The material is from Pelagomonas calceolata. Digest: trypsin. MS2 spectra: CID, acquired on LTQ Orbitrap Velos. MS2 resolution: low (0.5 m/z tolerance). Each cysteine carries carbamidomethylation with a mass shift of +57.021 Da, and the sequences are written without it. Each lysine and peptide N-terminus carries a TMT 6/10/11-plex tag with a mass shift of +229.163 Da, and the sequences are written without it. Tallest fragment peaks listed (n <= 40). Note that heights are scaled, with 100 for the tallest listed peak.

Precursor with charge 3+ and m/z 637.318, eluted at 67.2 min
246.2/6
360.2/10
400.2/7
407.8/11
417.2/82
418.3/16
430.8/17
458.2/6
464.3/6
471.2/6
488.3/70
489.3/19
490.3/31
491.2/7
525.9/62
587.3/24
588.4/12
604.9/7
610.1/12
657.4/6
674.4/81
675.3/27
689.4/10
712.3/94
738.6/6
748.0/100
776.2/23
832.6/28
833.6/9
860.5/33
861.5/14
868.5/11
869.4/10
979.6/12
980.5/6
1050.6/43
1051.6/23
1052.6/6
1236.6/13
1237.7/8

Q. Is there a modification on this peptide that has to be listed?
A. None.

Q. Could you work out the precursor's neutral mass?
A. 1908.932 Da, found by subtracting 1.00728 from the m/z and multiplying the difference by 3.

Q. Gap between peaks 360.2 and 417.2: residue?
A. The distance between the peaks is 57.0, which fits the residue mass of glycine (G), 57.0.

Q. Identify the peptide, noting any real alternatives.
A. DIESTGFAWWAGNAR (99%)

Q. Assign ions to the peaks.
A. 246.2 y2 | 360.2 y3 | 417.2 y4 | 488.3 y5 | 860.5 y7 | 430.8 y7^2 | 458.2 b2 | 587.3 b3 | 832.6 b6 | 979.6 b7 | 490.3 b7^2 | 1050.6 b8 | 525.9 b8^2 | 712.3 b10^2 | 776.2 b12^2 | 868.5 b14^2 | 400.2 y4-17 | 471.2 y5-17 | 738.6 b11-18^2 | 610.1 b9-18^2 or y11-18^2 | 674.4 y6 or b4 | 1236.6 y11 or b9 | 418.3 y4 M+1 | 489.3 y5 M+1 | 588.4 b3 M+1 | 833.6 b6 M+1 | 861.5 y7 M+1 | 980.5 b7 M+1 | 1051.6 b8 M+1

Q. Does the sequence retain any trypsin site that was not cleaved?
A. There are none.

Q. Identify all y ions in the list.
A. y2, y3, y4, y5 and y7.

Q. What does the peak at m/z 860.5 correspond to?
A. The signal at m/z 860.5 corresponds to y7, namely the last 7 residues (WWAGNAR), charge 1+.

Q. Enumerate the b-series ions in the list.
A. b2, b3, b6, b7, b8, b10, b12 and b14.